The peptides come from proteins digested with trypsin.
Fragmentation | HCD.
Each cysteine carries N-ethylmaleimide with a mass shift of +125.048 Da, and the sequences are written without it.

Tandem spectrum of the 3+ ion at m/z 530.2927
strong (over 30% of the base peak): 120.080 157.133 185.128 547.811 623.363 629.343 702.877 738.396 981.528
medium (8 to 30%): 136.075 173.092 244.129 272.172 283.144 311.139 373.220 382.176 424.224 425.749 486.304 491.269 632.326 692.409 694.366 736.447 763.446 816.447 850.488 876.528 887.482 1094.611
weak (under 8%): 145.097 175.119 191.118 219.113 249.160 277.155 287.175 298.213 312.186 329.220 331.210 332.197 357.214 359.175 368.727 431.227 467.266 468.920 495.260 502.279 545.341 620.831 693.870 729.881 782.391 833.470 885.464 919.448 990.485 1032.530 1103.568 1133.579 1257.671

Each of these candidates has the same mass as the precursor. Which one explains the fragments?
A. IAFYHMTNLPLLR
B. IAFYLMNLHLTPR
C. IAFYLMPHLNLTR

B: IAFYLMNLHLTPR. Looking at matched b and y ions, we get 12 for A, 22 for B and 14 for C.

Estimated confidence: 99%
Fragment matches: 120.080 -> immonium F; 136.075 -> immonium Y; 157.133 -> a2; 175.119 -> y1; 185.128 -> b2; 191.118 -> int. AF-CO; 219.113 -> int. AF; 249.160 -> int. YL-CO; 272.172 -> y2; 277.155 -> int. YL; 283.144 -> int. FY-CO; 311.139 -> int. FY; 312.186 -> y5(2+); 332.197 -> b3; 359.175 -> int. LMN; 368.727 -> y6(2+); 373.220 -> y3; 382.176 -> int. AFY; 424.224 -> int. FYL; 425.749 -> y7(2+); 467.266 -> a4; 468.920 -> y11(3+); 486.304 -> y4; 491.269 -> y8(2+); 495.260 -> b4; 547.811 -> y9(2+); 620.831 -> y10-NH3(2+); 623.363 -> y5; 629.343 -> y10(2+); 693.870 -> y11-H2O(2+); 694.366 -> y11-NH3(2+); 702.877 -> y11(2+); 729.881 -> y12-NH3(2+); 736.447 -> y6; 738.396 -> y12(2+); 833.470 -> y7-NH3; 850.488 -> y7; 981.528 -> y8; 1094.611 -> y9; 1103.568 -> b9; 1257.671 -> y10